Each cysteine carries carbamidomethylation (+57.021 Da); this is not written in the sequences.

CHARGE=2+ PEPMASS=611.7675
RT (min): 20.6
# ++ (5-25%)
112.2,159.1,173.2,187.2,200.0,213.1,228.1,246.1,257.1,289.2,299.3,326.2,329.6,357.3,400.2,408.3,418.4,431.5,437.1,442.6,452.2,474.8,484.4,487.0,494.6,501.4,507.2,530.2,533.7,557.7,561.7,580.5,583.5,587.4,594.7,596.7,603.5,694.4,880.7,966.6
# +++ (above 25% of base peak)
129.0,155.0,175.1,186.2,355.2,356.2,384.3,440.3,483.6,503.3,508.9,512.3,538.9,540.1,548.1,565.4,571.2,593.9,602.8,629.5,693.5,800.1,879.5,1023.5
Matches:
1. GAAGSWQM(ox)ENR (confidence 0.99)
Precursor error: +0.6 ppm; Matched intensity: 44%; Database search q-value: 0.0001; Neutral mass: 1221.520 Da; Order not shown by the fragments: none
Ion assignments: b2 = 129.0, imm(W) = 159.1, y1 = 175.1, b3 = 200.0, b4 = 257.1, y2 = 289.2, b5-H2O = 326.2, y3-H2O = 400.2, y3 = 418.4, y6²⁺ = 440.3, y8²⁺ or b6-H2O = 512.3, b6 = 530.2, y9²⁺ = 548.1, y4 = 565.4, y10²⁺ = 583.5, p-H2O²⁺ = 602.8, y5 = 693.5, y5+i = 694.4, y6 = 879.5, y6+i = 880.7, y7 = 966.6, y8 = 1023.5

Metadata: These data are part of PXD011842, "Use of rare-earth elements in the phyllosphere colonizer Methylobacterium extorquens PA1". The sample derives from Methylorubrum extorquens PA1. Conditions of this sample: strain: PA1; material: bacterial cells. The protein sample was treated with trypsin for digestion. These are HCD spectra acquired on Orbitrap Fusion. Expect fragment mass errors of up to 0.5 m/z.